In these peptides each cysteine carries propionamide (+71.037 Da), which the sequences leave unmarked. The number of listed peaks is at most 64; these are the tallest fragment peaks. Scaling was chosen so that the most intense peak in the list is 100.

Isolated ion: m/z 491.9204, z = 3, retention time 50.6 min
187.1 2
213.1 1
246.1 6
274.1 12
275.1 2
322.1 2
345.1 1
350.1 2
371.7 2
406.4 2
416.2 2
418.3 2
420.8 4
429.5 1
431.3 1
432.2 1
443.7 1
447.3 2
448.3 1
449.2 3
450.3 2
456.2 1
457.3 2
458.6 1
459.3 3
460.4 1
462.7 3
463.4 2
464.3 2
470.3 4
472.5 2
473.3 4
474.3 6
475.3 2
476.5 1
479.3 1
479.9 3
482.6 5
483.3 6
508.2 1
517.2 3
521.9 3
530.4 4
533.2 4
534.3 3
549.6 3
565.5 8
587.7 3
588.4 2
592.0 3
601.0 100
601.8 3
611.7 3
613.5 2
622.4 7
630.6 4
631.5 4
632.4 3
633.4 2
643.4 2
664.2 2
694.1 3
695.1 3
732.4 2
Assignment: SWASHFDIAAIQK (high, 99%)
Elemental formula: C68H100N18O19; Monoisotopic mass: 1472.7412 Da; Mass error: -1.2 ppm; Matched intensity: 47%; Bonds covered: 5 of 12; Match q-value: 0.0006
Peak assignments: 459.3 is y(4) | 530.4 is y(5) | 521.9 is y(9)²⁺ | 565.5 is y(10)²⁺ | 601.0 is y(11)²⁺ | 274.1 is b(2) | 460.4 is y(4) M+1

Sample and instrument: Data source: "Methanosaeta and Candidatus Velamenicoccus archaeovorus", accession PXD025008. Sample conditions: run type: fraction series; organism: Methanosaeta and Candidatus Velamenicoccus archaeovorus (enrichment culture); material: cells; medium: methanogenic medium with limonene as carbon source; fraction: gel slice 02. The proteins had been digested by trypsin. Instrument: LTQ Orbitrap Velos, CID. The fragment scans are low resolution (about ±0.5 m/z).